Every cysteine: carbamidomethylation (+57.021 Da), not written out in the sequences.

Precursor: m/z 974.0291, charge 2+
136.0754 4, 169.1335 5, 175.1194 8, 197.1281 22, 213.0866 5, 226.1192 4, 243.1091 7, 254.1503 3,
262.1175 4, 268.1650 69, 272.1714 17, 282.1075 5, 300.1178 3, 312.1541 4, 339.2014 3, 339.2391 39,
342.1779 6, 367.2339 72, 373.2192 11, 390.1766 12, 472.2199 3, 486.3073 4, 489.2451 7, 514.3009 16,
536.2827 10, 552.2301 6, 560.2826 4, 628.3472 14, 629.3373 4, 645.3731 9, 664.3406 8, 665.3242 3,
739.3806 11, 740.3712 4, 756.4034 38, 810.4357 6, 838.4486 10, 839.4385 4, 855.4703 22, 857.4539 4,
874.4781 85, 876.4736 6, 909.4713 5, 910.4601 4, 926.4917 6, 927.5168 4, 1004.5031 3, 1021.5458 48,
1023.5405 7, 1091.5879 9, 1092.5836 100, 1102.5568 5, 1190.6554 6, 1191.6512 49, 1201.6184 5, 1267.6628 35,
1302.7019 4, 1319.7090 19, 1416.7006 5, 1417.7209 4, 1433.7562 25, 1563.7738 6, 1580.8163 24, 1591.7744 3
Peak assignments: 175.1194 = y_1, 272.1714 = y_2, 373.2192 = y_3, 536.2827 = y_4, 664.3406 = y_5, 874.4781 = y_7, 1021.5458 = y_8, 1092.5836 = y_9, 1191.6512 = y_10, 1319.7090 = y_11, 1433.7562 = y_12, 1580.8163 = y_13, 197.1281 = b_2, 268.1650 = b_3, 367.2339 = b_4, 514.3009 = b_5, 628.3472 = b_6, 756.4034 = b_7, 855.4703 = b_8, 857.4539 = y_7-NH3, 739.3806 = b_7-NH3, 838.4486 = b_8-NH3, 169.1335 = a_2, 339.2391 = a_4, 486.3073 = a_5, 243.1091 = int NQ, 262.1175 = int FN, 339.2014 = int PLQ, 342.1779 = int NQV, 390.1766 = int FNQ, 489.2451 = int VFNQ, 136.0754 = Y immonium
Match: [+26.0157]-LGAVFNQVAFPLQYTPR
Match probability: 90%
Runners-up: none found
Modifications: an acetaldehyde adduct on the N-terminus | Monoisotopic mass: 1946.0414 Da | Precursor mass error: +1.1 ppm | Bonds covered: 14 of 16 | Protein match: Splicing factor 3B subunit 3 (Sf3b3, Q921M3) | Position in protein: 770-786 | Taxon: Mus musculus | Order taken from the database: L1-G2, P11-L12

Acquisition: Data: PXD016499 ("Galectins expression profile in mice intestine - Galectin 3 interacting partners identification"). The sample derives from Mus musculus. Proteolytic enzyme: trypsin. Fragmentation by HCD.